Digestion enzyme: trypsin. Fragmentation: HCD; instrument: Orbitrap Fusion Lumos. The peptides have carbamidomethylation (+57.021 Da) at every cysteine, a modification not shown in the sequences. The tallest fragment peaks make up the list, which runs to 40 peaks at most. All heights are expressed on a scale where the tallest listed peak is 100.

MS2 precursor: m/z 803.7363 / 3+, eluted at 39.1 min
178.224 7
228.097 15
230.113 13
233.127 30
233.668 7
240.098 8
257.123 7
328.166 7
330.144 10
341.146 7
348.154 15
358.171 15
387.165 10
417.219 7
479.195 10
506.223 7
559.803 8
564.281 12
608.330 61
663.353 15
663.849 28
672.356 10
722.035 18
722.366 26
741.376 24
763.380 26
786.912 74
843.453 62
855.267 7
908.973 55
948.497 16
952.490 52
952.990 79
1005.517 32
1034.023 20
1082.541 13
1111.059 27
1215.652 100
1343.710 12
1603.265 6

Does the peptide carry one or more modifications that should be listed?
No, none to report.

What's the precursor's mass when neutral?
2408.187 Da, from (m/z − 1.00728) × 3.

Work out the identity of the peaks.
y4 (417.219); y5 (564.281); y7 (763.380); y9 (948.497); y10 (1005.517); y11++ (559.803); y12 (1215.652); y12++ (608.330); y13 (1343.710); y13++ (672.356); y15++ (786.912); y16++ (843.453); y17++ (908.973); y18++ (952.490); y19++ (1034.023); y20++ (1082.541); y20+++ (722.035); y21++ (1111.059); b5 (506.223); y13-NH3++ (663.849); b3-H2O (228.097); internal-TQ (230.113); internal-QQ (257.123); internal-PYS-H2O (330.144); internal-PYS (348.154); internal-TQQ (358.171); internal-PYSM (479.195); y20+++ M+1 (722.366); y18++ M+1 (952.990)

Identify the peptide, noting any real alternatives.
STGPYSMITQQPLGGKAQFGGQR (confidence 0.99)